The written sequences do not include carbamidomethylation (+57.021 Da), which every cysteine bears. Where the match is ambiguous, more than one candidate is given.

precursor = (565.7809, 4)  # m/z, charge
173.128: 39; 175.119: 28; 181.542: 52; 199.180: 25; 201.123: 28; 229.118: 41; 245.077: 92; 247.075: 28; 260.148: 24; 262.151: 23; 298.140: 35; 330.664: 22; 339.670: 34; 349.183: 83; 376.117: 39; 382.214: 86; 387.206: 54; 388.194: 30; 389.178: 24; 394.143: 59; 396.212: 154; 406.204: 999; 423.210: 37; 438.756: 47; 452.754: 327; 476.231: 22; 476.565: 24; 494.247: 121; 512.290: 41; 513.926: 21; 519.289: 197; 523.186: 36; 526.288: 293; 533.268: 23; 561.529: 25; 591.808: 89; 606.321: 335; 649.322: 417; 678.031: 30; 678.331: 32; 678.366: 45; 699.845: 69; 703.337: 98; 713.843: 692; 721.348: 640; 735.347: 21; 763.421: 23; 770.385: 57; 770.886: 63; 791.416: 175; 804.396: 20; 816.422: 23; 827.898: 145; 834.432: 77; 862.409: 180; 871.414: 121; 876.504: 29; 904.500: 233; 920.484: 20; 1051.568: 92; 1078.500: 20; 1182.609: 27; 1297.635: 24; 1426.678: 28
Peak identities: [(175.119, "y_1 +R"), (262.151, "y_2 +S"), (349.183, "y_3 +S"), (406.204, "y_4 +G"), (519.289, "y_5 +I"), (260.148, "y_5++"), (606.321, "y_6 +S"), (721.348, "y_7 +D"), (834.432, "y_8 +I"), (1078.500, "y_10 +DE"), (735.347, "y_13++ +IFM"), (423.210, "b_3 +REH"), (494.247, "b_4 +A"), (678.331, "b_6 +PS"), (339.670, "b_6++"), (791.416, "b_7 +I"), (396.212, "b_7++"), (904.500, "b_8 +I"), (452.754, "b_8++"), (1051.568, "b_9 +F"), (526.288, "b_9++"), (1182.609, "b_10 +M"), (591.808, "b_10++"), (1297.635, "b_11 +D"), (649.322, "b_11++"), (1426.678, "b_12 +E"), (713.843, "b_12++"), (476.231, "b_12+++"), (770.385, "b_13++ +I"), (513.926, "b_13+++"), (827.898, "b_14++ +D"), (871.414, "b_15++ +S"), (388.194, "y_4-H2O"), (389.178, "y_4-NH3"), (703.337, "y_7-H2O"), (816.422, "y_8-H2O"), (330.664, "b_6-H2O++"), (387.206, "b_7-H2O++"), (862.409, "b_15-H2O++"), (763.421, "a_7"), (876.504, "a_8"), (561.529, "precursor-NH3++++"), (173.128, "SI-CO internal"), (201.123, "SI internal"), (229.118, "ID internal"), (245.077, "DE internal"), (247.075, "MD internal"), (376.117, "MDE internal"), (394.143, "FMD internal"), (523.186, "FMDE internal"), (476.565, "b_12+++ isotope"), (770.886, "b_13++ isotope")]
Top hit: REHAPSIIFMDEIDSIGSSR (very high, 99%)
PTMs: none | Precursor error: -0.4 ppm | Explained intensity: 93% | Bond coverage: 16 of 19 | Observed mass: 2259.094 Da

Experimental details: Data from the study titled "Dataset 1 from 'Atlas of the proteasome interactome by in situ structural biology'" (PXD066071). Organism: Homo sapiens. Peptides were generated by digestion with trypsin. Instrument used: Orbitrap Eclipse.